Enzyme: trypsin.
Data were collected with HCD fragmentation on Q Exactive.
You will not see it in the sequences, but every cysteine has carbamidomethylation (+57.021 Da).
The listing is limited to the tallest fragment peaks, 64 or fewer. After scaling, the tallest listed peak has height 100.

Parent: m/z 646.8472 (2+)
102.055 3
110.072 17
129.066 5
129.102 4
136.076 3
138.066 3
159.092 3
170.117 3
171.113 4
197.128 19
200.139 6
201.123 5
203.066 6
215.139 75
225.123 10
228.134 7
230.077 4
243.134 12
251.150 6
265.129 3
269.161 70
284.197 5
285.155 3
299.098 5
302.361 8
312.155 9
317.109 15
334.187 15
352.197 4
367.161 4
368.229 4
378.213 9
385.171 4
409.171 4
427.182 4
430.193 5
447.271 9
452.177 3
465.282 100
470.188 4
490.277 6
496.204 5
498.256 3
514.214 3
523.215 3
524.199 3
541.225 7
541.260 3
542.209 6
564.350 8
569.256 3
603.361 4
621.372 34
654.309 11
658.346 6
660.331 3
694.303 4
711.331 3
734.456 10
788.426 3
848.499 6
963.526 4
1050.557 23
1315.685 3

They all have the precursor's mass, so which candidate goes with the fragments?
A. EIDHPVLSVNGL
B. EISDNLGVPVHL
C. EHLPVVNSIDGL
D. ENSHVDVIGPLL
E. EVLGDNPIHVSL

B. Ion types: b and y; matched: 2 for A, 10 for B, 0 for C, 0 for D and 0 for E.

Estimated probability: 0.99
Marked peaks: 269.161: y2 | 368.229: y3 | 465.282: y4 | 564.350: y5 | 621.372: y6 | 734.456: y7 | 848.499: y8 | 963.526: y9 | 1050.557: y10 | 243.134: b2 | 251.150: y2-H2O | 447.271: y4-H2O | 225.123: b2-H2O | 312.155: b3-H2O | 427.182: b4-H2O | 541.225: b5-H2O | 542.209: b5-NH3 | 654.309: b6-H2O | 711.331: b7-H2O | 102.055: a1 | 215.139: a2 | 171.113: internal LG | 197.128: internal VP | 200.139: internal NL-CO | 201.123: internal IS | 203.066: internal SD | 228.134: internal NL | 230.077: internal DN | 285.155: internal NLG | 299.098: internal SDN-H2O | 317.109: internal SDN | 334.187: internal PVH | 430.193: internal ISDN | 110.072: imm H